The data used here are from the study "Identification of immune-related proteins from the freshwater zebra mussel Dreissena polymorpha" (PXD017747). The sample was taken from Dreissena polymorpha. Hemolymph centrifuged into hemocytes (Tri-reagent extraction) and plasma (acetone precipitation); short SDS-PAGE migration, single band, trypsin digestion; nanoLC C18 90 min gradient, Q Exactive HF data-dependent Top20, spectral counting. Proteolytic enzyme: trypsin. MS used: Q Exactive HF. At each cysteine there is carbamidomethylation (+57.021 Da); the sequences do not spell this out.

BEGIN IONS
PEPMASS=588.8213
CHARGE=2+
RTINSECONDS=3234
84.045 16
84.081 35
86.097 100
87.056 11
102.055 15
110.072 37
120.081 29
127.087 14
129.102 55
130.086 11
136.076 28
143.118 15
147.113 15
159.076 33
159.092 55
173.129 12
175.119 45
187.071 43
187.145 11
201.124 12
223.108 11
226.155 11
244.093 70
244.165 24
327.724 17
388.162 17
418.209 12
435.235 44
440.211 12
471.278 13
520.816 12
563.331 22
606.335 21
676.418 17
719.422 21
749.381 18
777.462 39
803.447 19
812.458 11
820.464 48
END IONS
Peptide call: DAGLTIK[Carbamyl]PYR
ID confidence: good
Modifications: carbamylation on K7; Molecular formula: C52H85N15O16; Monoisotopic mass: 1175.6299 Da; Precursor mass error: -1.5 ppm; Share of listed intensity explained: 47%; Bonds covered: 7 of 9; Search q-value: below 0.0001; Order not fixed by the main ion series: D1-A2, P8-Y9
Interpreted peaks: 86.097 [L/I immonium], 244.093 [b3], 820.464 [y6], 175.119 [y1], 435.235 [y3], 187.071 [b2], 159.076 [a2], 136.076 [Y immonium], 606.335 [y4], 719.422 [y5], 803.447 [y6-NH3], 440.211 [b5-H2O], 418.209 [y3-NH3]